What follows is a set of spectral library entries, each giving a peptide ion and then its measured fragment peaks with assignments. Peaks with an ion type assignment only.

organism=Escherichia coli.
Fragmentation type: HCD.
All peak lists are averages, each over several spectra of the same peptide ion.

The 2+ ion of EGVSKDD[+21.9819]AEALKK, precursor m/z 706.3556
129.103 100 y1-H2O
130.087 17 y1-NH3
147.113 29 y1
169.061 6 b2-H2O
187.072 22 b2
216.135 9 internal SK
242.186 6 internal LK
257.198 6 y2-H2O
275.208 25 y2
286.141 6 b3
459.330 8 y4
563.791 10 y10²⁺
624.298 25 b12-H2O²⁺
633.304 45 b12²⁺
641.834 16 y12²⁺
659.411 6 y6
697.351 74 p-H2O²⁺
753.303 10 b7
893.435 8 y8-H2O
911.444 16 y8
953.380 11 b9
996.429 7 a10
1024.420 12 b10
1039.543 6 y9
1109.510 23 a11
1119.496 11 b11-H2O
1126.572 17 y10
1137.503 32 b11
1247.587 7 b12-H2O
1265.600 18 b12
ID confidence: 99%

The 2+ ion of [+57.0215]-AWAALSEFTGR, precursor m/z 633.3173
101.072 34 a1
120.082 15 immonium F
158.094 29 y1-NH3
159.093 44 immonium W
175.120 14 y1
201.125 7 internal LS
287.153 92 a2
315.148 47 b2
316.156 6 b2 13C
386.185 39 b3
457.223 16 b4
480.260 14 y4
609.304 10 y5
696.337 46 y6
809.423 34 y7
880.459 58 y8
951.496 100 y9
1137.576 7 y10
ID confidence: 99%

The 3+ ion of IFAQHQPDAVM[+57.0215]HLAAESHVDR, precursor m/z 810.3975
101.071 18 immonium Q
110.071 100 immonium H
120.081 49 immonium F
175.118 58 y1
233.164 51 a2
261.159 47 b2
284.123 11 internal PDA
332.196 12 b3
337.161 11 internal AQH
465.219 8 internal AQHQ
569.319 12 a5
597.314 10 b5
613.304 24 y5
725.372 14 b6
800.395 33 b14-NH3²⁺
813.383 19 y7
884.419 70 y8
997.503 23 y9
1134.561 8 y10
ID confidence: 90%
Not ruled out: IFAQHQPD[+57.0215]AVMHLAAESHVDR (confidence 5%)

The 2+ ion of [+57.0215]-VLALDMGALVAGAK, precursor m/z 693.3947
129.102 92 a1
185.128 5 internal LA
242.186 100 a2
270.181 47 b2
275.171 7 y3
300.155 4 internal ALD
346.208 16 y4
445.277 9 y5
558.362 6 y6
569.331 6 b5
686.419 15 y8
817.459 15 y9
932.484 24 y10
1027.565 4 y11-H2O
1045.571 19 y11
1116.607 42 y12
1229.691 6 y13
ID confidence: 99%